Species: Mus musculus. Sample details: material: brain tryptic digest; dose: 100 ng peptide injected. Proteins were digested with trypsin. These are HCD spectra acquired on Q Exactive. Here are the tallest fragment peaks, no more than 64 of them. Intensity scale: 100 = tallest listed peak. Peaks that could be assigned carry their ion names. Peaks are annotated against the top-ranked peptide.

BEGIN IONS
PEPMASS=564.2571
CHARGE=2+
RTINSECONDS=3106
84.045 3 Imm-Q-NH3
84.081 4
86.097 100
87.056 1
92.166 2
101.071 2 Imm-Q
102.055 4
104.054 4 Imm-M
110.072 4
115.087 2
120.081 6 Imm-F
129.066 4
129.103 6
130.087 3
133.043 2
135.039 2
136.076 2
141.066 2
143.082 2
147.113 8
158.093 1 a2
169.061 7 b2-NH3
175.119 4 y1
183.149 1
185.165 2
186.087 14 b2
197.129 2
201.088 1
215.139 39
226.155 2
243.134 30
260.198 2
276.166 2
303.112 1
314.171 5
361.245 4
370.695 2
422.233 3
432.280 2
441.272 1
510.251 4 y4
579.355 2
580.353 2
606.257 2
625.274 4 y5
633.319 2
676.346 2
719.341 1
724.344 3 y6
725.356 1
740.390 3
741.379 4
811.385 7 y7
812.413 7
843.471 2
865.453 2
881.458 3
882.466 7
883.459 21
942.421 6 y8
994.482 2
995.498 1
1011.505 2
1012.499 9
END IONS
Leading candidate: GQMSVDGFMR - 99%
Modified residues: none
Elemental formula: C46H74N14O15S2
Calculated monoisotopic mass: 1126.4899 Da
Bond coverage: 6 of 9
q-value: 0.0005
Stretches of unproven order: G1-Q2, G7-M9